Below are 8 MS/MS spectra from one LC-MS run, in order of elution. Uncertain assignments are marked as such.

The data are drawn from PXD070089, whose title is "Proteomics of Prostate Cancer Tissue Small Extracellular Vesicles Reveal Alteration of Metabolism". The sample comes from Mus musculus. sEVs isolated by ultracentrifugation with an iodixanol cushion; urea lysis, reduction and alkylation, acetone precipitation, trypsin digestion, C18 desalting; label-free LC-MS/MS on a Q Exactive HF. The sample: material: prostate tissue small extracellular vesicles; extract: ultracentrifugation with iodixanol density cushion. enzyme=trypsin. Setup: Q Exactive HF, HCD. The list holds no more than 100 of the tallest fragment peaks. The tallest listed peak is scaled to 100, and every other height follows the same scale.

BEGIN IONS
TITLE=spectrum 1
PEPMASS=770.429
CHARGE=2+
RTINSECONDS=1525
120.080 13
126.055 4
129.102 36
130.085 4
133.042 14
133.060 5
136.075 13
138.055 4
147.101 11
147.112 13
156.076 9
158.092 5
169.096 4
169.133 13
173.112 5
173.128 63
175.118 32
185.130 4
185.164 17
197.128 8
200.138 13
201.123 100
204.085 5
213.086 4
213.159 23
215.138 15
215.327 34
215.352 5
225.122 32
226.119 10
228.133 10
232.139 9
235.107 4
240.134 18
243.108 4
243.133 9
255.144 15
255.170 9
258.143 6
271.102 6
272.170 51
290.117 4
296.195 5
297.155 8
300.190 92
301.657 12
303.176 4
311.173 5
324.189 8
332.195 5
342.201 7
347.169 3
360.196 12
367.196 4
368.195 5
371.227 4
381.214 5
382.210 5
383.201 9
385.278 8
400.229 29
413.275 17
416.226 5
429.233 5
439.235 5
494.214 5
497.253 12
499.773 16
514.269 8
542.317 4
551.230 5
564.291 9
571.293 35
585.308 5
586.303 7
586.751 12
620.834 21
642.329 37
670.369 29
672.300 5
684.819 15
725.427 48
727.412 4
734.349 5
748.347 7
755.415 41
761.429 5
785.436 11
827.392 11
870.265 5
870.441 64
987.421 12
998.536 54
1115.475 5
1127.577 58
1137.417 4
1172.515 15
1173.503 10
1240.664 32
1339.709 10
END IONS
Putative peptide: SIVLEKDLAGNPQR, confident, 99%
PTMs: none
Monoisotopic mass: 1538.8417 Da
Explained intensity: 60%
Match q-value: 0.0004
Residues the ladder does not order: S1-I2
Fragment annotation: 158.092 (y1-NH3) | 173.128 (a2) | 175.118 (y1) | 185.130 (LA internal) | 185.164 (IV-CO internal) | 201.123 (b2) | 213.159 (IV internal) | 215.138 (LE-CO internal) | 225.122 (LE-H2O internal) | 226.119 (PQ internal) | 240.134 (EK-H2O internal) | 243.108 (AGN internal) | 243.133 (LE internal) | 258.143 (EK internal) | 300.190 (b3) | 303.176 (y2) | 324.189 (VLE-H2O internal) | 342.201 (VLE internal) | 371.227 (LEK internal) | 383.201 (y3-NH3) | 385.278 (a4) | 400.229 (y3) | 413.275 (b4) | 499.773 (y9++) | 514.269 (y4) | 542.317 (b5) | 564.291 (y10++) | 571.293 (y5) | 620.834 (y11++) | 642.329 (y6) | 670.369 (y12++) | 755.415 (y7) | 785.436 (b7) | 870.441 (y8) | 998.536 (y9) | 1127.577 (y10) | 1240.664 (y11)

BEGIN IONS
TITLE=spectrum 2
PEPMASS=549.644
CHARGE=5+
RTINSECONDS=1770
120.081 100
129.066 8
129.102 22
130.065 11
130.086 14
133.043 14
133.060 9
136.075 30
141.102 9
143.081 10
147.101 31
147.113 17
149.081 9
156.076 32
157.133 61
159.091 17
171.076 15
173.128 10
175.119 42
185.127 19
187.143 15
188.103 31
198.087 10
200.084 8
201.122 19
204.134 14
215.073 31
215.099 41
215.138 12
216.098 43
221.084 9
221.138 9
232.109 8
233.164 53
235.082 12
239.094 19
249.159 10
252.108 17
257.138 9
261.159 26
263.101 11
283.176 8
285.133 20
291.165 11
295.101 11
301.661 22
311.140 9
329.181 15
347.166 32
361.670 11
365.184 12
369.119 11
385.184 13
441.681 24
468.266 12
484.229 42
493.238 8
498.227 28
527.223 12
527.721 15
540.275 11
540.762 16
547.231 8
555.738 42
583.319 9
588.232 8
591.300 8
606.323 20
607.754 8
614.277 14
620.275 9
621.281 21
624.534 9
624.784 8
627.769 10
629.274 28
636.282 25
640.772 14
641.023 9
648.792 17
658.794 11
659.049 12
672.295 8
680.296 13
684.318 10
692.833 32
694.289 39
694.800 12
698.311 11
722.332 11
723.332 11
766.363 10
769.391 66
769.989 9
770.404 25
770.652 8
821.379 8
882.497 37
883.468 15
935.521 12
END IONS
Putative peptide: ALNHSEYFHQC(cam)VFDLC(cam)THHGDR via the M+1 peak, confident, 99%
PTMs: carbamidomethylation on C11 and carbamidomethylation on C16
Monoisotopic mass: 2742.1816 Da
Explained intensity: 33%
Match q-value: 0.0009
Residues the ladder does not order: A1-L2, N3-H4, S5-Q10, G20-D21
Fragment annotation: 120.081 (F immonium) | 133.043 (C(cam) immonium) | 136.075 (Y immonium) | 157.133 (a2) | 175.119 (y1) | 185.127 (b2) | 311.140 (y5++) | 347.166 (y3) | 361.670 (y6++) | 441.681 (y7++) | 484.229 (y4) | 498.227 (y8++) | 547.231 (y9-NH3++) | 555.738 (y9++) | 614.277 (b10++) | 620.275 (y10-H2O++) | 621.281 (y5) | 629.274 (y10++) | 694.289 (b11++) | 722.332 (y6) | 723.332 (y6 isotope) | 769.989 (y18+++)

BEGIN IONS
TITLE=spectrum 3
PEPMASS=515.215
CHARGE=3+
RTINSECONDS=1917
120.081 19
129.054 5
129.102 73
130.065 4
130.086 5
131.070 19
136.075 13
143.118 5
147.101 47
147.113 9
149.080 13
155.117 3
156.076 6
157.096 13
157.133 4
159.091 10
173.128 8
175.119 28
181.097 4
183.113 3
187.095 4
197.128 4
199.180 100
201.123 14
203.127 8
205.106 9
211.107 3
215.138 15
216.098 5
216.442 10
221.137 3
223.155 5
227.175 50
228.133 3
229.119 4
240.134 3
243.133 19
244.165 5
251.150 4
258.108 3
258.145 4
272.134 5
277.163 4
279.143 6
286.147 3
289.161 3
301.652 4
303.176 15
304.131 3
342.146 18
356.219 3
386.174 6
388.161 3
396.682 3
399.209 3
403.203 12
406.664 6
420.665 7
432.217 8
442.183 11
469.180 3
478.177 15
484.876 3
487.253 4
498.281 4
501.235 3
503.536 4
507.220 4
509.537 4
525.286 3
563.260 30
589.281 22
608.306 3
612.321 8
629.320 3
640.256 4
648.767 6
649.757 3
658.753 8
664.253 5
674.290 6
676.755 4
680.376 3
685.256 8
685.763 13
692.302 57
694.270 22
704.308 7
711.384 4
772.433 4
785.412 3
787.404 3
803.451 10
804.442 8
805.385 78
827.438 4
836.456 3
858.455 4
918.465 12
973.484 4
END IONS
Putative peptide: GVASVC(cam)VEDWNNR with a calcium ion in place of two protons (+37.947 Da); the site is not settled, likely, 75%
Fragment annotation: 129.102 (a2) | 157.096 (b2) | 159.091 (W immonium) | 175.119 (y1) | 228.133 (b3) | 240.134 (VAS-H2O internal) | 258.145 (VAS internal) | 272.134 (y2-NH3) | 289.161 (y2) | 386.174 (y3-NH3) | 403.203 (y3) | 509.537 (p-NH3+++) | 589.281 (y4) | 658.753 (y10++) | 694.270 (y11++) | 704.308 (y5)

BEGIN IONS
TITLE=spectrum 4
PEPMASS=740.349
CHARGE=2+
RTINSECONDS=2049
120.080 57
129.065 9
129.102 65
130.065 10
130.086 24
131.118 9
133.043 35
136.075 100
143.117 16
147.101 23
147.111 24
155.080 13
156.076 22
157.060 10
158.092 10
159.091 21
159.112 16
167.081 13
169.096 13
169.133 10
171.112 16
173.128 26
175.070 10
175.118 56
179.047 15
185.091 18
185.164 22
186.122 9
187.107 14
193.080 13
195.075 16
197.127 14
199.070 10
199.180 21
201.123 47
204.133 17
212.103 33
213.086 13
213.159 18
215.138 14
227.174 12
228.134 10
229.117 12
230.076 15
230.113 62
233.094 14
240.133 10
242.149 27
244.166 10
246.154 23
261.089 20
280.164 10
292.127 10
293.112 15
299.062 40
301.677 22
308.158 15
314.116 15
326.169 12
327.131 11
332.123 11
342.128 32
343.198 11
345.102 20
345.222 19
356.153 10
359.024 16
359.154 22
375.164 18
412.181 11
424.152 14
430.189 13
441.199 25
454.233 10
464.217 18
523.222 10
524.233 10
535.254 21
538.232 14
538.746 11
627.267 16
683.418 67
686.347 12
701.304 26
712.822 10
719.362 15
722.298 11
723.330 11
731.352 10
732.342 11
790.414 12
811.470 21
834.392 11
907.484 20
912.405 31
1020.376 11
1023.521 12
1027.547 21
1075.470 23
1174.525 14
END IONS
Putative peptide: TQEAMEAALAME(cam)K, possible, 45% or TQEAMEAALAM(cam)EK, unlikely, 25%
Fragment annotation for the first candidate: 129.102 (y1-H2O) | 130.086 (y1-NH3) | 147.111 (y1) | 212.103 (b2-H2O) | 213.086 (b2-NH3) | 230.113 (b2) | 342.128 (b3-NH3) | 359.154 (b3) | 412.181 (b4-H2O) | 430.189 (b4) | 464.217 (y3) | 535.254 (y4) | 719.362 (y6) | 731.352 (p-H2O++) | 790.414 (y7)

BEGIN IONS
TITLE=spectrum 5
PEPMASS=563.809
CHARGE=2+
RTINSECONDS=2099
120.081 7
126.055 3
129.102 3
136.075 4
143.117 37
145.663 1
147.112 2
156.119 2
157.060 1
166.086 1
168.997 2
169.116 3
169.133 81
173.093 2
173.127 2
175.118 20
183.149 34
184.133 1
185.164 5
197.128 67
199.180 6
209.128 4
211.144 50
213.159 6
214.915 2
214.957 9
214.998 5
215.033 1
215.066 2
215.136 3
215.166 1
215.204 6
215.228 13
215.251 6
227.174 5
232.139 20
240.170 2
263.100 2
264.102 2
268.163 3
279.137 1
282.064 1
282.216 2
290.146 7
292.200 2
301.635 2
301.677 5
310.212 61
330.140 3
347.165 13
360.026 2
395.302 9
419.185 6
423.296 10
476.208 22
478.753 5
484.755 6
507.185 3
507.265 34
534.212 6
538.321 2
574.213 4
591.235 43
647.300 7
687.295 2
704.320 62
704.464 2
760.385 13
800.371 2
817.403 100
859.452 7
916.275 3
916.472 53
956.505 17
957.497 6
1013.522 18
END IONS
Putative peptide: LPVLLDED(cam)R, likely, 65% or LPVLLDE(cam)DR, unlikely, 5%
Fragment annotation for the first candidate: 169.133 (PV-CO internal) | 175.118 (y1) | 183.149 (a2) | 185.164 (VL-CO internal) | 197.128 (PV internal) | 199.180 (LL-CO internal) | 211.144 (b2) | 213.159 (VL internal) | 227.174 (LL internal) | 282.216 (a3) | 292.200 (b3-H2O) | 310.212 (b3) | 330.140 (y2-NH3) | 347.165 (y2) | 395.302 (a4) | 423.296 (b4) | 476.208 (y3) | 507.265 (y8++) | 538.321 (PVLLD internal) | 574.213 (y4-NH3) | 591.235 (y4) | 687.295 (y5-NH3) | 704.320 (y5) | 800.371 (y6-NH3) | 817.403 (y6) | 916.472 (y7) | 1013.522 (y8)

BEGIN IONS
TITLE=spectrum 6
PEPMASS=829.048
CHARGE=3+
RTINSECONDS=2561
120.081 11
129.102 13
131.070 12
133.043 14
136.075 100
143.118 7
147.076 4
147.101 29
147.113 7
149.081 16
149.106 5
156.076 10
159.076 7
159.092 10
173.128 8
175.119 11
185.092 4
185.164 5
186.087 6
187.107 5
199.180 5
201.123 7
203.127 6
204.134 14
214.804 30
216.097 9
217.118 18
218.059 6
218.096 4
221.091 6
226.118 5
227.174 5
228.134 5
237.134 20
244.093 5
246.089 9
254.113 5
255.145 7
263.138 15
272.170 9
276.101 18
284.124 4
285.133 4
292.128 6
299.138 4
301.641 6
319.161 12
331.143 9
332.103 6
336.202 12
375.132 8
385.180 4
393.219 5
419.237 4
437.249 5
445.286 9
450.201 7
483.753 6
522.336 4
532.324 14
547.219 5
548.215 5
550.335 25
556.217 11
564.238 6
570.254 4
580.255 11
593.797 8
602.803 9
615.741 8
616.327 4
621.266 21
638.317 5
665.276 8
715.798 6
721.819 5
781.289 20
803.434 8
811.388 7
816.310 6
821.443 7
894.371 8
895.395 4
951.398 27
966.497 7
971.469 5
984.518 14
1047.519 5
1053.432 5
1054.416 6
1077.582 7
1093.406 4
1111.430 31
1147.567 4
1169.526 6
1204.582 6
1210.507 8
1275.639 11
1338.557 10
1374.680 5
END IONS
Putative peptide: VHVTLPSSYYGAVC(cam)GLC(cam)GNMD(cam)K, likely, 65% or VHVTLPSSYYGAVC(cam)GLC(cam)GNMDK(cam), unlikely, 10%
Fragment annotation for the first candidate: 129.102 (y1-H2O) | 133.043 (C(cam) immonium) | 136.075 (Y immonium) | 147.113 (y1) | 173.128 (VT-CO internal) | 185.092 (PS internal) | 201.123 (VT internal) | 218.059 (C(cam)G internal) | 218.096 (NM-CO internal) | 221.091 (YG internal) | 228.134 (GAV internal) | 237.134 (b2) | 246.089 (NM internal) | 292.128 (YGA internal) | 319.161 (y2) | 331.143 (AVC(cam) internal) | 332.103 (C(cam)GN internal) | 336.202 (b3) | 419.237 (b4-H2O) | 437.249 (b4) | 450.201 (y3) | 483.753 (b9-H2O++) | 522.336 (a5) | 532.324 (b5-H2O) | 547.219 (y4-NH3) | 550.335 (b5) | 556.217 (y9++) | 564.238 (y4) | 593.797 (b11-H2O++) | 602.803 (b11++) | 621.266 (y5) | 638.317 (b12++) | 781.289 (y6) | 803.434 (b8-H2O) | 821.443 (b8) | 894.371 (y7) | 951.398 (y8) | 966.497 (b9-H2O) | 984.518 (b9) | 1093.406 (y9-H2O) | 1111.430 (y9) | 1147.567 (b10) | 1204.582 (b11) | 1210.507 (y10) | 1275.639 (b12) | 1338.557 (y12) | 1374.680 (b13)

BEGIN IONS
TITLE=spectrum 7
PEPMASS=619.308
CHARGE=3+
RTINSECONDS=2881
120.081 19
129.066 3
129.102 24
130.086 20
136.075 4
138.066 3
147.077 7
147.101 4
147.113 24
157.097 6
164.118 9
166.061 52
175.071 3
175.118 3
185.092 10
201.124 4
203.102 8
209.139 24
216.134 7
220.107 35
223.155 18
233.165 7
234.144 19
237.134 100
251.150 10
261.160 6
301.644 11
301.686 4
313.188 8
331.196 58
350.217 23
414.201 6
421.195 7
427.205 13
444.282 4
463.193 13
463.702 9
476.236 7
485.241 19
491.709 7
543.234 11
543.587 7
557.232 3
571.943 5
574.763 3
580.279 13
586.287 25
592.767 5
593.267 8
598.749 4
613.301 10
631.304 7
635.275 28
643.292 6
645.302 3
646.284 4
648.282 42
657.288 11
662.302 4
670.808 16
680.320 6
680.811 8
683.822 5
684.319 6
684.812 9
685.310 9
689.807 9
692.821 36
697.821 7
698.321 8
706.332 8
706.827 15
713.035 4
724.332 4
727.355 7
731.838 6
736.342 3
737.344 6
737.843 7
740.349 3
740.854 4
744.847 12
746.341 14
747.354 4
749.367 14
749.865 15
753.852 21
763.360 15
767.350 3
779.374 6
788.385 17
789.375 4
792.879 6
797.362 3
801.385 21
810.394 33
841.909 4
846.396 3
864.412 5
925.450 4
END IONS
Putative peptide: VHIFFQDGMVTVIPSK + a calcium ion in place of two protons (+37.947 Da) (site open), probable, 90%
Fragment annotation: 120.081 (F immonium) | 129.102 (y1-H2O) | 130.086 (y1-NH3) | 147.113 (y1) | 157.097 (y3-H2O++) | 185.092 (PS internal) | 201.124 (VT internal) | 209.139 (a2) | 216.134 (y2-H2O) | 223.155 (HI-CO internal) | 233.165 (IF-CO internal) | 234.144 (y2) | 237.134 (b2) | 251.150 (HI internal) | 261.160 (IF internal) | 313.188 (y3-H2O) | 331.196 (y3) | 350.217 (b3) | 444.282 (y4) | 463.193 (b7++) | 491.709 (b8++) | 557.232 (b9++) | 586.287 (y15+++) | 613.301 (p-H2O+++) | 648.282 (b11-H2O++) | 657.288 (b11++) | 680.320 (y12++) | 697.821 (b12-H2O++) | 698.321 (b12-H2O++ isotope) | 706.827 (b12++) | 744.847 (y13-H2O++) | 753.852 (y13++) | 763.360 (b13++) | 801.385 (y14-H2O++) | 810.394 (y14++) | 846.396 (b15-H2O++)

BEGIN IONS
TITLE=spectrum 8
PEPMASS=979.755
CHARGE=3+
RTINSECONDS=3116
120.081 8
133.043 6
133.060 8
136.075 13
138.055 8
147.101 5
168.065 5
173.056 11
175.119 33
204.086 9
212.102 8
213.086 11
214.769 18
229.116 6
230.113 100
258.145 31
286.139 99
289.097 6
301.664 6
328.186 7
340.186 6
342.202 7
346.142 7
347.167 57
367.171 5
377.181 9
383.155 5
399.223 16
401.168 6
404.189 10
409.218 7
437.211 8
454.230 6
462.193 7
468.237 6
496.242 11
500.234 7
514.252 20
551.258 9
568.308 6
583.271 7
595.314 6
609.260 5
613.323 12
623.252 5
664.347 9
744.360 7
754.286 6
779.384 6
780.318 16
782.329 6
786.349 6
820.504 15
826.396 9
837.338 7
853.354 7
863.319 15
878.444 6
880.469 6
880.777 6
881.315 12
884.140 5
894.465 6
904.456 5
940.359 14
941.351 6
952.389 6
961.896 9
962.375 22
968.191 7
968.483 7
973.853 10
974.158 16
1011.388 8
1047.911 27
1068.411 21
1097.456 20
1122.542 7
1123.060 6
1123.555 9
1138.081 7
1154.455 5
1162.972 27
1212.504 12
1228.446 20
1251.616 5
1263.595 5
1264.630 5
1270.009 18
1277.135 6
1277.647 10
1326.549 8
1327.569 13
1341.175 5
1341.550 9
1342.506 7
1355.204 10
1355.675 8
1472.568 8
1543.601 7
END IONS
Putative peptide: DGLLDVMVGDNH(cam)AAMLC(cam)GAC(cam)GNFDGDR, possible, 55% or DGLLDVMVGD(cam)NHAAMLC(cam)GAC(cam)GNFDGDR, unlikely, 15%
Fragment annotation for the first candidate: 120.081 (F immonium) | 133.043 (C(cam) immonium) | 173.056 (b2) | 175.119 (y1) | 229.116 (LD internal) | 258.145 (a3) | 286.139 (b3) | 289.097 (C(cam)GA internal) | 328.186 (LDV internal) | 342.202 (LLD internal) | 346.142 (DVM internal) | 347.167 (y3) | 399.223 (b4) | 462.193 (y4) | 496.242 (b5-H2O) | 514.252 (b5) | 595.314 (b6-H2O) | 609.260 (y5) | 613.323 (b6) | 744.360 (b7) | 780.318 (y7) | 940.359 (y8) | 961.896 (y17++) | 1011.388 (y9) | 1047.911 (y19++) | 1068.411 (y10) | 1097.456 (y20++) | 1154.455 (y21-NH3++) | 1162.972 (y21++) | 1212.504 (y22++) | 1228.446 (y11) | 1270.009 (y23++) | 1326.549 (y24++) | 1341.550 (y12) | 1472.568 (y13) | 1543.601 (y14)